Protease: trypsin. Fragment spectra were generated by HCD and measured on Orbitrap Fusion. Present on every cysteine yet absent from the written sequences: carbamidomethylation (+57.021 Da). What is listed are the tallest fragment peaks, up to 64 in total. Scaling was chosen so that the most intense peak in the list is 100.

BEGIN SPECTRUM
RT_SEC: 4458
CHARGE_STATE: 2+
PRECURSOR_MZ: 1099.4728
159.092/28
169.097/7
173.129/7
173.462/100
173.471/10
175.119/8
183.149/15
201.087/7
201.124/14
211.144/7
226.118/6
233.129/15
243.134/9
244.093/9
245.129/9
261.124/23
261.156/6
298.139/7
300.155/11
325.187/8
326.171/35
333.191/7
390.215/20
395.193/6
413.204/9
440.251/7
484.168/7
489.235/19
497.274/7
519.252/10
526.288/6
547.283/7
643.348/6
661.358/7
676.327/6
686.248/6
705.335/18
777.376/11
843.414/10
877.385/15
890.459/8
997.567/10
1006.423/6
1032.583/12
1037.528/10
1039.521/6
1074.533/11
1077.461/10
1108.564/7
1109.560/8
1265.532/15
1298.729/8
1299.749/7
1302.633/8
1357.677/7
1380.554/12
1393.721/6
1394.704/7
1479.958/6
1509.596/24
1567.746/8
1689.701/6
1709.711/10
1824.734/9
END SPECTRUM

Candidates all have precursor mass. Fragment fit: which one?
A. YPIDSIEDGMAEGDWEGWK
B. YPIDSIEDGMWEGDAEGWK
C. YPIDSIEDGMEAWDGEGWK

It is A, YPIDSIEDGMAEGDWEGWK. Compare the matched b and y ions: 14 for A, 11 for B and 12 for C.

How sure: high, 99%
Annotated peaks: 159.092 = immonium W; 233.129 = a2; 261.124 = b2; 326.171 = int. PID; 333.191 = y2; 390.215 = y3; 413.204 = int. PIDS; 489.235 = b4; 519.252 = y4; 526.288 = int. PIDSI; 705.335 = y5; 877.385 = y7; 1006.423 = y8; 1077.461 = y9; 1265.532 = y11; 1380.554 = y12; 1509.596 = y13; 1709.711 = y15; 1824.734 = y16